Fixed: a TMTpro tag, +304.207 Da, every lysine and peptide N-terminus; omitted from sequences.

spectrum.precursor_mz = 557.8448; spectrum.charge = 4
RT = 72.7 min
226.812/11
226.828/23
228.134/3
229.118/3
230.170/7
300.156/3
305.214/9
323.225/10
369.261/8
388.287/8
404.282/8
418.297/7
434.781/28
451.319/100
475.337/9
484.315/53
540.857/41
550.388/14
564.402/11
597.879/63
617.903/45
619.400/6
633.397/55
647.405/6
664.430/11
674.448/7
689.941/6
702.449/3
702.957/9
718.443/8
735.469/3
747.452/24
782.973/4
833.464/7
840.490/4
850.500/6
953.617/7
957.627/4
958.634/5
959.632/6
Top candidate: KMVINALN[Deamidated]ANVK, secure
Modifications: deamidation on N8; Mass error: -1.9 ppm; Bonds covered: 11 of 11; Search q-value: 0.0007; Precursor neutral mass: 2227.350 Da
Peak assignments:
226.812/11 = n/a
226.828/23 = n/a
228.134/3 = int(IN)
229.118/3 = int(LN[Deamidated])
230.170/7 = n/a
300.156/3 = int(ALN[Deamidated])
305.214/9 = whole tag
323.225/10 = n/a
369.261/8 = b1^2+
388.287/8 = n/a
404.282/8 = n/a
418.297/7 = n/a
434.781/28 = b2^2+
451.319/100 = y1
475.337/9 = n/a
484.315/53 = b3^2+
540.857/41 = b4^2+
550.388/14 = y2
564.402/11 = n/a
597.879/63 = b5^2+
617.903/45 = n/a
619.400/6 = n/a
633.397/55 = b6^2+
647.405/6 = y3-NH3
664.430/11 = y3
674.448/7 = n/a
689.941/6 = b7^2+
702.449/3 = n/a
702.957/9 = n/a
718.443/8 = y4-NH3
735.469/3 = y4
747.452/24 = b8^2+
782.973/4 = b9^2+
833.464/7 = y5-NH3
840.490/4 = n/a
850.500/6 = y5
953.617/7 = n/a
957.627/4 = n/a
958.634/5 = n/a
959.632/6 = n/a

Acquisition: Cleaved with trypsin. Acquisition was done on Orbitrap Fusion Lumos.